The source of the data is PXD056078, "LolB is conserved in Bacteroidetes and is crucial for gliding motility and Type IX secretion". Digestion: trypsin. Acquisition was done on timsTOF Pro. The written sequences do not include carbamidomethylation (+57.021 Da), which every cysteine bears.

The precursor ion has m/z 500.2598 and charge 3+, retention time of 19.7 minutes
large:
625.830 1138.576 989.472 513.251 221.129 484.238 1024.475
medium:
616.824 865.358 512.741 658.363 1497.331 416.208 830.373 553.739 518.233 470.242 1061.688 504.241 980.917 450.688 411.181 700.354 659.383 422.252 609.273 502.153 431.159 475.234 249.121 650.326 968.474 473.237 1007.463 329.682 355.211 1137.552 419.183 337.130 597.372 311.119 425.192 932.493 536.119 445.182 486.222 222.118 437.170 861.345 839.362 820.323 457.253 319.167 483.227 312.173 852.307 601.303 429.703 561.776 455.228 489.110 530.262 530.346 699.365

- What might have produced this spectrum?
  TFLIGHGDGKGPGDK - 99%

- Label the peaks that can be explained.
  y3 +GDK	319.167
y4 +P	416.208
y5 +G	473.237
y7 +GK	658.363
y7++	329.682
y10++ +HGD	484.238
y11 +G	1024.475
y11++	512.741
y12 +I	1137.552
y13++ +L	625.830
y14++ +F	699.365
b2 +TF	249.121
y5-H2O	455.228
y10-H2O++	475.234
y11-NH3	1007.463
y13-H2O++	616.824
a2	221.129

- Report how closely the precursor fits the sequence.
  Taking 500.2598 as the calculated m/z, the error equals 0.0 ppm.

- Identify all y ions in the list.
  y3, y4, y5, y7, y10, y11, y12, y13 and y14.

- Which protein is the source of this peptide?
  UDP-2,3-diacylglucosamine hydrolase (BKM63_04325, A0A1J7BXR6), residues 115 to 129 (other genes whose proteins hold it: 1).